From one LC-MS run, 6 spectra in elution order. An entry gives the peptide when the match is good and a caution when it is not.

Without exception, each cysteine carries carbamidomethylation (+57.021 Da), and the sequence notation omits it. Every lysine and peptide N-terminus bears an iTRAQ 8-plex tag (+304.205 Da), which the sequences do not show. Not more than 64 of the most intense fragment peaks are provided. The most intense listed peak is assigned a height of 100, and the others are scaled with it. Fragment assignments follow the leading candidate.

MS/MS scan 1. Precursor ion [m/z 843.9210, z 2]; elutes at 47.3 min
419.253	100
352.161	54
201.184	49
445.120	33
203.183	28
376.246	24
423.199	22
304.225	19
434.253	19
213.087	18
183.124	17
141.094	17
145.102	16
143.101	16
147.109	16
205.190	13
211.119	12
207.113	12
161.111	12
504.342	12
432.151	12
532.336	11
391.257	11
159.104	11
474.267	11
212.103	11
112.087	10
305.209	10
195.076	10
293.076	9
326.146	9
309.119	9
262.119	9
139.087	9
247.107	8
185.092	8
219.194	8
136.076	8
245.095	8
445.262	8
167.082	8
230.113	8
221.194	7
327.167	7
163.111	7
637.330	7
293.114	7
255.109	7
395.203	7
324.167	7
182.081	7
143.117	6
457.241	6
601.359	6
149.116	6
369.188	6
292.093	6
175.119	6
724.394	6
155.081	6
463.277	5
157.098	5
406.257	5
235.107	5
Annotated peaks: no assignments
Match: unassigned

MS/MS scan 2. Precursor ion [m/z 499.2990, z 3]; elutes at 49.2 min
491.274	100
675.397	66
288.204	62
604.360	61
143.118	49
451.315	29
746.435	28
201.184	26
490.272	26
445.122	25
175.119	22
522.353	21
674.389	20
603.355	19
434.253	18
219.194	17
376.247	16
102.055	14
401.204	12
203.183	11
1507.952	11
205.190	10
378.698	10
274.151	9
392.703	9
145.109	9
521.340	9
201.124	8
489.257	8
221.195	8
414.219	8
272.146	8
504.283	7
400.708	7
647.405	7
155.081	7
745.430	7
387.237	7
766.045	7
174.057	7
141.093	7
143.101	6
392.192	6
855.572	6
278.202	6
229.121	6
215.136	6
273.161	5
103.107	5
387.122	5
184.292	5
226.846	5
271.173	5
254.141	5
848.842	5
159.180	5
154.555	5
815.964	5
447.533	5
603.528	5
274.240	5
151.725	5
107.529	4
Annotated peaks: no assignments
Match: unknown

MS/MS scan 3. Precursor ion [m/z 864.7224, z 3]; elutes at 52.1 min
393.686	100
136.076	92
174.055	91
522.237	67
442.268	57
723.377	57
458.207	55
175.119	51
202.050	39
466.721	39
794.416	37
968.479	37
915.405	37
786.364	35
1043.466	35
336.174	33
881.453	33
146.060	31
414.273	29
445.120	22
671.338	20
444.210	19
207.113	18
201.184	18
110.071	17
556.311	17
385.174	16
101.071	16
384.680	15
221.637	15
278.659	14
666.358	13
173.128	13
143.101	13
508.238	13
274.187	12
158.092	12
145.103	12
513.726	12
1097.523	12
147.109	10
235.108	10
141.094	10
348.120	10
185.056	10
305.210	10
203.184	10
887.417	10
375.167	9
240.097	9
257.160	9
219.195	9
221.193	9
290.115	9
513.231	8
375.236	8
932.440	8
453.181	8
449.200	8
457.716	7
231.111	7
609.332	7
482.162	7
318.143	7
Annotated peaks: no assignments
Match: unidentified

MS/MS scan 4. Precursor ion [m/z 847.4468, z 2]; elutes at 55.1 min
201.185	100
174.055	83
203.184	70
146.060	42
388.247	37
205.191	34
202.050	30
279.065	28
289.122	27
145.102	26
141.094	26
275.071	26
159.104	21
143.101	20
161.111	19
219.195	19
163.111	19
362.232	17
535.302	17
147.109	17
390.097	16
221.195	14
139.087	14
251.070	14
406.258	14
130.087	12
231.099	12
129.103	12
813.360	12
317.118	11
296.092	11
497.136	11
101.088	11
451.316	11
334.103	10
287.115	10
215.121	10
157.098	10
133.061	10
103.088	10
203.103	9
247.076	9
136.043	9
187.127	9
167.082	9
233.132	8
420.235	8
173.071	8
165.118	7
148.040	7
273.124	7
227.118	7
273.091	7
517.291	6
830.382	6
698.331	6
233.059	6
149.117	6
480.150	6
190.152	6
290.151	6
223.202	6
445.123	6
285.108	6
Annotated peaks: no assignments
Match: unidentified

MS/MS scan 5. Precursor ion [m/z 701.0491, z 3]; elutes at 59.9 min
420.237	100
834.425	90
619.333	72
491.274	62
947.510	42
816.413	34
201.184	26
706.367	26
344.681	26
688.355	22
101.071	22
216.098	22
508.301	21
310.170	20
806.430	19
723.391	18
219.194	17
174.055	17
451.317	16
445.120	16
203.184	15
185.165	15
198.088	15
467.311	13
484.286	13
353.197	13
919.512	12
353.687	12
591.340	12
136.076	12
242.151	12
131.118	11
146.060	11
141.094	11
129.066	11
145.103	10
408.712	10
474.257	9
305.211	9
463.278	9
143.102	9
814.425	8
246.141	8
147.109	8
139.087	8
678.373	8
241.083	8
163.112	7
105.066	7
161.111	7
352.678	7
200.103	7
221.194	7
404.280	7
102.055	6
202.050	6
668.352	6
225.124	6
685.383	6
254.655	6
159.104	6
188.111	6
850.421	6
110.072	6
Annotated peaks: no assignments
Match: unidentified

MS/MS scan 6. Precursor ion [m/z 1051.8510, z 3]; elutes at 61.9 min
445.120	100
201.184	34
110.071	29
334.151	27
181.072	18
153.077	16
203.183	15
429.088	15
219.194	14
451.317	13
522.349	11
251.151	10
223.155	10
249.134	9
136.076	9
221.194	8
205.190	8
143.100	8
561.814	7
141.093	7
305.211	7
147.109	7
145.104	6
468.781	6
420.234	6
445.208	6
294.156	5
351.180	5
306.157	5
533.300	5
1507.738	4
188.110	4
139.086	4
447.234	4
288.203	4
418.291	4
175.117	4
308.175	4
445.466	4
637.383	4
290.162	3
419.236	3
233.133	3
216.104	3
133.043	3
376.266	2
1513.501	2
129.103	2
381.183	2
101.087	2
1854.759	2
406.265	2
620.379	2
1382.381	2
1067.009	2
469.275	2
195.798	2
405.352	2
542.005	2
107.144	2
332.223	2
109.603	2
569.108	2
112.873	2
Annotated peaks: no assignments
Match: no reliable match

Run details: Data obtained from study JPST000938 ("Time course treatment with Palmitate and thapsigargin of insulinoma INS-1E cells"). Derived from Rattus rattus. Enzymatic digestion was performed using trypsin. The measurements used LTQ Orbitrap Velos as the mass spectrometer and HCD for fragmentation.